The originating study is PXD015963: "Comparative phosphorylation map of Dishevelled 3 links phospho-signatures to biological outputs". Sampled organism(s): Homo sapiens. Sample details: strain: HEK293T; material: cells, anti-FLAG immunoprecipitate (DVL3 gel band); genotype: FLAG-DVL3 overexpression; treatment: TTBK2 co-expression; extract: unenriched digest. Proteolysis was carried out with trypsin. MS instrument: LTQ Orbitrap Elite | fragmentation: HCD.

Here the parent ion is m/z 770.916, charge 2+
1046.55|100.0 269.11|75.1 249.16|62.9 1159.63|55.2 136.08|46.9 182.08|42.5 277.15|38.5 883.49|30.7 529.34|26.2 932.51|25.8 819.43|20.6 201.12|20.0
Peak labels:
- immonium Y, 136.08
- y1, 182.08
- internal IS, 201.12
- a2, 249.16
- y2, 269.11
- b2, 277.15
- b7, 819.43
- b8, 932.51
- b9, 1046.55
- b10, 1159.63
Likeliest peptide: LYLGDKELNIISY [0.99]
Mods: none
Cleavages seen: 7 of 12
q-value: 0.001
Source protein: Coatomer subunit beta' (COPB2, P35606)
Species: Homo sapiens
Precursor neutral mass: 1539.817 Da
Order taken from the database: L1-Y2, L3-E7